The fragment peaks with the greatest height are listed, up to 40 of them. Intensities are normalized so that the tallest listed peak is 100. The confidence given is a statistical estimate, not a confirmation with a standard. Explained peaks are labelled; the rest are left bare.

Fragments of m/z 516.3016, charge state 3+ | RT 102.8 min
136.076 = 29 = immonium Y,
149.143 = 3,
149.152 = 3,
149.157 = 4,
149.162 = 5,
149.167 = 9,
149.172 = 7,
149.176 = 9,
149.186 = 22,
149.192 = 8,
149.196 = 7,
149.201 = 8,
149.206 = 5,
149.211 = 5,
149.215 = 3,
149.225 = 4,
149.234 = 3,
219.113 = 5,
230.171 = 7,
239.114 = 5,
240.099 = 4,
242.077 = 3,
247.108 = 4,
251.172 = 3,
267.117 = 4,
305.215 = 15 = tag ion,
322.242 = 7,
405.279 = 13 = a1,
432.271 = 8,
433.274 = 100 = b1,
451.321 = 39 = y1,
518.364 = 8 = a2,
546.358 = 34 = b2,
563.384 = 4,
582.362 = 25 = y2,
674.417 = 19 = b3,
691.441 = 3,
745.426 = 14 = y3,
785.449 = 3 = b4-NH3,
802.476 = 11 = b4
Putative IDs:
1. (+304.21)-QIQQYMK(+304.21) [99%]
Molecular formula: C57[13C]14H117N13[15N]4O18S | Calculated mass: 1545.8834 Da | Error: -0.3 ppm | Bonds covered: 6 of 6 | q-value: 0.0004 | Species: Mus musculus | Neutral mass: 1545.883 Da | Order not shown by the fragments: none

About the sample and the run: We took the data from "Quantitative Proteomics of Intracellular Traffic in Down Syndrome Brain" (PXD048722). The material is from Mus musculus. Sample details: strain: Ts65Dn x B6C3F1 offspring; material: cerebral cortex synaptic fraction; extract: Triton-insoluble synaptic fraction. Proteolysis was carried out with trypsin. MS/MS acquired on Orbitrap Fusion.